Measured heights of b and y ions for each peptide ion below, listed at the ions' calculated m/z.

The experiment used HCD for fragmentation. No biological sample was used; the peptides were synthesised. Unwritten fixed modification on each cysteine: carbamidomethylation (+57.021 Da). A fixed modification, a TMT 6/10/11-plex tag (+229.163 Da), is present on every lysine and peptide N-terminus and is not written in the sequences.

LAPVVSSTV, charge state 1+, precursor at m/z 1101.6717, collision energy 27
343.254[27] <b1>
414.291[100] <b2>
492.266[4] <y5>
511.344[5] <b3>
610.413[49] <b4>
688.388[32] <y7>
709.481[69] <b5>
759.425[17] <y8>
796.513[32] <b6>
883.545[22] <b7>
984.593[21] <b8>

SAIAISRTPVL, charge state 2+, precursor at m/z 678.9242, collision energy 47
132.102[1] <y1>
231.170[13] <y2>
317.202[44] <b1>
328.223[14] <y3>
388.239[61] <b2>
429.271[5] <y4>
464.793[8] <b7++>
501.323[75] <b3>
572.361[100] <b4>
585.372[2] <y5>
613.377[3] <b10++>
672.404[5] <y6>
685.445[27] <b5>
772.477[11] <b6>
785.488[2] <y7>
856.525[6] <y8>
969.609[3] <y9>
1040.646[3] <y10>

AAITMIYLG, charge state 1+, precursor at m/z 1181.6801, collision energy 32
301.207[16] <b1>
372.244[36] <b2>
485.328[46] <b3>
586.376[74] <b4>
717.417[100] <b5>
830.501[96] <b6>
993.564[54] <b7>
1106.648[17] <b8>

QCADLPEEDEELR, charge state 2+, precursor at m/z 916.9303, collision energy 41
175.119[36] <y1>
288.203[36] <y2>
358.229[28] <b1>
417.246[12] <y3>
518.259[14] <b2>
546.288[42] <y4>
589.297[7] <b3>
661.315[12] <y5>
704.323[100] <b4>
790.358[11] <y6>
817.408[32] <b5>
919.400[2] <y7>
1016.453[19] <y8>
1043.503[4] <b7>
1129.537[37] <y9>
1244.564[5] <y10>
1287.572[3] <b9>
1315.601[3] <y11>
1475.632[6] <y12>

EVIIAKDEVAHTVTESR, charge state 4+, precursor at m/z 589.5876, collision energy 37
175.119[34] <y1>
262.151[57] <y2>
359.213[17] <b1>
391.194[6] <y3>
415.212[18] <y7++>
450.730[3] <y8++>
458.281[26] <b2>
492.241[42] <y4>
500.265[4] <y9++>
555.331[4] <b11+++>
556.876[12] <b6++>
571.365[46] <b3>
589.014[8] <b12+++>
591.310[59] <y5>
614.389[61] <b7++>
678.911[100] <b8++>
684.449[15] <b4>
692.357[89] <y6>
727.744[7] <b16+++>
728.445[82] <b9++>
755.486[8] <b5>
763.963[93] <b10++>
829.416[25] <y7>
836.447[5] <y13++>
892.989[4] <y14++>
900.453[13] <y8>

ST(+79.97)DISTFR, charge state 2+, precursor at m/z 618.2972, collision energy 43
175.119[100] <y1>
317.202[23] <b1>
322.187[16] <y2>
423.235[10] <y3>
510.267[19] <y4>
613.243[18] <b3>
623.351[97] <y5>
726.327[3] <b4>
738.378[15] <y6>